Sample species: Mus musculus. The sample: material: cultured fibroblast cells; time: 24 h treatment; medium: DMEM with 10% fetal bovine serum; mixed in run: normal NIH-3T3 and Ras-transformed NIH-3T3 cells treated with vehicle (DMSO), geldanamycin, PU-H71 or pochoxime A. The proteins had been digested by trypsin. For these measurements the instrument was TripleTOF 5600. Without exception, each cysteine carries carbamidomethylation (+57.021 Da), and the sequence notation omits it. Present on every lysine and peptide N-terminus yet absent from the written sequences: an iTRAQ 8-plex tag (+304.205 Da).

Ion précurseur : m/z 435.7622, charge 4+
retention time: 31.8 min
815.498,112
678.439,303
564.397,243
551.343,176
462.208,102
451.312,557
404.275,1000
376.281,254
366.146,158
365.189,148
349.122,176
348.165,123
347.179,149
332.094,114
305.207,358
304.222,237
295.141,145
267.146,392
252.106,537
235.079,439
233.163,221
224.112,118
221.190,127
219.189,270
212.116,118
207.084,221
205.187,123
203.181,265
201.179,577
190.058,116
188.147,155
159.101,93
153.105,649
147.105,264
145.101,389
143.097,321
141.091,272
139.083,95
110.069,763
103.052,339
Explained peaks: y_1 at 451.312; y_2 at 564.397; y_3 at 678.439; y_4 at 815.498; b_1 at 404.275; b_2 at 551.343; a_1 at 376.281; int. INH at 365.189; int. NHN at 366.146; immonium H at 110.069; intact tag at 305.207
Plausible peptides:
#1 VFFINHNIK, 0.99
PTMs: only the fixed ones
Calculated mass: 1739.0344 Da
Error: -8.4 ppm
Intensity explained: 36%
Source protein: E3 ubiquitin-protein ligase NEDD4 (Nedd4, P46935)
Protein's organism: Mus musculus
Order not shown by the fragments: F3-N5